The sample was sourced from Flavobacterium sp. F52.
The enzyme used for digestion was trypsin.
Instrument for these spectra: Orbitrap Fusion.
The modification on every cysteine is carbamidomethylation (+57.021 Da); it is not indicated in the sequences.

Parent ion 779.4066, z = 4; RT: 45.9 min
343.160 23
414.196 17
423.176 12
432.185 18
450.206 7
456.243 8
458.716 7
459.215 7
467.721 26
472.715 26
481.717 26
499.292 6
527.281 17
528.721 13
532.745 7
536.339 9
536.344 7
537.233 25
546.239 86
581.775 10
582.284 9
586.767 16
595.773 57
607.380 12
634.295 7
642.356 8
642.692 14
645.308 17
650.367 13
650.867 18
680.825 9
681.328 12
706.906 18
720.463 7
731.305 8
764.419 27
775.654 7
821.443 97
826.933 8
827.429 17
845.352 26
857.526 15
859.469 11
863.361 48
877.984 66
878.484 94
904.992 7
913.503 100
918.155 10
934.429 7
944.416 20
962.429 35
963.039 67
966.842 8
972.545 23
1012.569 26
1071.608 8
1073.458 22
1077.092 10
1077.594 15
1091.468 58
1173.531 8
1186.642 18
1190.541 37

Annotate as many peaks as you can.
536.344 y4; 607.380 y5; 720.463 y6; 857.526 y7; 972.545 y8; 1071.608 y9; 1186.642 y10; 650.367 y11++; 706.906 y12++; 764.419 y13++; 821.443 y14++; 877.984 y15++; 913.503 y16++; 963.039 y17++; 642.356 y17+++; 1012.569 y18++; 1077.092 y19++; 966.842 y25+++; 634.295 b5; 863.361 b7; 432.185 b7++; 962.429 b8; 481.717 b8++; 1091.468 b9; 546.239 b9++; 1190.541 b10; 595.773 b10++; 645.308 b11++; 680.825 b12++; 904.992 y16-NH3++; 731.305 b6-H2O; 845.352 b7-H2O; 423.176 b7-H2O++; 944.416 b8-H2O; 472.715 b8-H2O++; 1073.458 b9-H2O; 537.233 b9-H2O++; 586.767 b10-H2O++; 934.429 a8; 343.160 int(NVE); 414.196 int(AIND); 456.243 int(INDL); 642.692 y17+++ M+1; 650.867 y11++ M+1; 681.328 b12++ M+1; 878.484 y15++ M+1; 1077.594 y19++ M+1

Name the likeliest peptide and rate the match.
ESFNRDNVEVVAINDLLDVDHLAYLLK (near certain)

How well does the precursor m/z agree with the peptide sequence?
From the calculated m/z, 779.4081, an error of -1.9 ppm follows.

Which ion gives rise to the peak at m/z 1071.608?
m/z 1071.608, ion y9, the last 9 residues (VDHLAYLLK), charge 1+.